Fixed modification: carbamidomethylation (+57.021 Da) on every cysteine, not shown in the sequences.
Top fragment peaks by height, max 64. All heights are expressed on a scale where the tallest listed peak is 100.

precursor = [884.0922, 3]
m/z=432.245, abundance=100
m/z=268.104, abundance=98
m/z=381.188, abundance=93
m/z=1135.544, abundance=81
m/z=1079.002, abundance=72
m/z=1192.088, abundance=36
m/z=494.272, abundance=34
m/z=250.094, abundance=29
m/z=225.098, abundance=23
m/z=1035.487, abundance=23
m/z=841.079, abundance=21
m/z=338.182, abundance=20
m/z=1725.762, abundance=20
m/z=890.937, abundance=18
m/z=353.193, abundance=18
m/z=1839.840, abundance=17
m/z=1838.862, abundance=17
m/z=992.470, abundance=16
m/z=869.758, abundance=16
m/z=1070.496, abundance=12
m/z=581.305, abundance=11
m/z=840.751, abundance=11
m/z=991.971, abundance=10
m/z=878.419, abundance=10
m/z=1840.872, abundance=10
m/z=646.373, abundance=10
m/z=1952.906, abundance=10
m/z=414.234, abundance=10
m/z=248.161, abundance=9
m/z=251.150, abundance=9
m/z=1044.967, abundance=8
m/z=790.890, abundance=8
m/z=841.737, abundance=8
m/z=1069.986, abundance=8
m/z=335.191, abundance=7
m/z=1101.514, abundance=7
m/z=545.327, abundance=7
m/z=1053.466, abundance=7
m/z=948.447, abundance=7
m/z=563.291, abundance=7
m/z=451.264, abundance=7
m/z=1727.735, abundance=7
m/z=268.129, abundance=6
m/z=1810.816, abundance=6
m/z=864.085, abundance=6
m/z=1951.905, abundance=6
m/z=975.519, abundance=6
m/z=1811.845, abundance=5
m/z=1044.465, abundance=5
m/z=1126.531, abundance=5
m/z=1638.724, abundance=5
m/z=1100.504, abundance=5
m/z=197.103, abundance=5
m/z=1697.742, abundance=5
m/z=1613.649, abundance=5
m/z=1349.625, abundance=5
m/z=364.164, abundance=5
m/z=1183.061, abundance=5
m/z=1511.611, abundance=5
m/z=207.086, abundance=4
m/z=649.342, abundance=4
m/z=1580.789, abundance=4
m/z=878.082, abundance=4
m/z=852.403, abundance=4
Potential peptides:
1. (+43.01)-SHLLSSSDAEGNYRDSLETLPSTK | 99%
Modified residues: carbamylation on the N-terminus
Chemical formula: C110H176N32O44
Explained intensity: 78%
Bonds covered: 14 of 23
Source protein: Nucleosome-remodeling factor subunit BPTF (BPTF, Q12830)
Taxon: Homo sapiens
Observed mass: 2649.255 Da
Residues whose order the peaks leave open: A9-E10, G11-E18, T23-K24
Explained peaks:
y4: 432.245
b2: 268.104
b3: 381.188
y21^2: 1135.544
y20^2: 1079.002
y22^2: 1192.088
b4: 494.272
b2-18: 250.094
y19^2: 1035.487
y23^3+i: 841.079
y16^2: 890.937
a3: 353.193
y18^2+i: 992.470
y20-18^2+i: 1070.496
b5: 581.305
y23^3: 840.751
y18^2: 991.971
precursor-17^3: 878.419
y6: 646.373
y4-18: 414.234
y2: 248.161
internal HL: 251.150
b19-17^2: 1044.967
y14^2: 790.890
y20-18^2: 1069.986
y3: 335.191
b20-17^2: 1101.514
y5: 545.327
b19^2: 1053.466
y17^2: 948.447
b5-18: 563.291
internal HLLS: 451.264
b19-18^2: 1044.465
y21-18^2: 1126.531
y14: 1580.789
precursor-18^3: 878.082

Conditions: The origin of the sample is Homo sapiens. Experimental condition: strain: U2OS; treatment: hydroxyurea; time: 24 h; extract: His10-SUMO-2 conjugate purification (denaturing). Protein cleavage by trypsin. Precursor fragmentation: HCD.